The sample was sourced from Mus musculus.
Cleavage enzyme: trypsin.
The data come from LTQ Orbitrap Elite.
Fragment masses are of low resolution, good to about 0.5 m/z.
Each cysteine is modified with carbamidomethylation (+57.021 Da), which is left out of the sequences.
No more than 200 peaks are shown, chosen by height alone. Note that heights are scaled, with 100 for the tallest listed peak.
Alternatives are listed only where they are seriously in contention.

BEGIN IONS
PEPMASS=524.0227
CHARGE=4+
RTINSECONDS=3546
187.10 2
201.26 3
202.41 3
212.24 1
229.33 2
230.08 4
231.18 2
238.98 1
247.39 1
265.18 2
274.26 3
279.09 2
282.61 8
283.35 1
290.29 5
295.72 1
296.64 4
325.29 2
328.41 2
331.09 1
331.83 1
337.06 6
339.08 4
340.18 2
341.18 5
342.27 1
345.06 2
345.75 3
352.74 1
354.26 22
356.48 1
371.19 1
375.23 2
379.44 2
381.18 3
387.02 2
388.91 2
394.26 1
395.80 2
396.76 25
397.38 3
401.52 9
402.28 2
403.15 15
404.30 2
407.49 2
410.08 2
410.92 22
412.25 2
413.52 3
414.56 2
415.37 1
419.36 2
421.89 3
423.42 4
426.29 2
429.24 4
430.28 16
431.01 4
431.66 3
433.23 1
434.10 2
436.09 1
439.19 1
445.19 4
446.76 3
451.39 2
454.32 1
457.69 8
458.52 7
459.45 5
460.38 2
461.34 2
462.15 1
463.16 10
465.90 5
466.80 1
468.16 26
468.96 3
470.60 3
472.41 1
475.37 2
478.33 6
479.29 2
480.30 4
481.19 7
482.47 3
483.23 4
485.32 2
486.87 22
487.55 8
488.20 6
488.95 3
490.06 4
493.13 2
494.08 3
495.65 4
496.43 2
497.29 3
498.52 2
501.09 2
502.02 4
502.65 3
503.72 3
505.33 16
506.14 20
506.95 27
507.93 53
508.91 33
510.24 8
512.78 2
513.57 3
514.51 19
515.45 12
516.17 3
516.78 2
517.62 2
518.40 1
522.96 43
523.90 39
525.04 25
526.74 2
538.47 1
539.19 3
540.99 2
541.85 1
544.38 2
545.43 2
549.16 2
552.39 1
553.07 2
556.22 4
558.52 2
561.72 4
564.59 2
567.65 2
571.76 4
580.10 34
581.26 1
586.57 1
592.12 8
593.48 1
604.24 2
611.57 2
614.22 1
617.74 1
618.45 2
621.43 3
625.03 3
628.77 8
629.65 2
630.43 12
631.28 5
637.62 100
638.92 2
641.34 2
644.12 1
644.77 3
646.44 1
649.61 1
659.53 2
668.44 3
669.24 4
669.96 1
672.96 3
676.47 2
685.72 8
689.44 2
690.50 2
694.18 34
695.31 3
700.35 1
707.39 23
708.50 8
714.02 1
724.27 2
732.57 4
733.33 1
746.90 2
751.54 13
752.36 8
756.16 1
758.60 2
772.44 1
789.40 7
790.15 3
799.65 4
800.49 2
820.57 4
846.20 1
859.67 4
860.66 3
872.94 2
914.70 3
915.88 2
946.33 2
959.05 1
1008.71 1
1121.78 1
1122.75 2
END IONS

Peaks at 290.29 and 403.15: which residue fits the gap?
The spacing of 112.86 matches leucine or isoleucine (L/I), whose residue mass is 113.08.

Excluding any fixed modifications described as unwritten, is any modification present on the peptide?
No, nothing to report.

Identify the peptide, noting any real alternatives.
- SGRQYDIDDAITKNLIDR | 0.99

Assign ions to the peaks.
290.29,y2
354.26,b6(2+)
403.15,y3
404.30,y3 iso1
410.92,b7(2+)
429.24,b4
430.28,y7(2+)
463.16,y12(3+)
468.16,b8(2+)
486.87,y8(2+)
580.10,y10(2+)
592.12,b5
630.43,y5
631.28,y5 iso1
637.62,y11(2+)
694.18,y12(2+)
707.39,b6
708.50,b6 iso1
751.54,y13(2+)
758.60,y6
820.57,b7
859.67,y7

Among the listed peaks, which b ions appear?
b4, b5, b6, b7 and b8.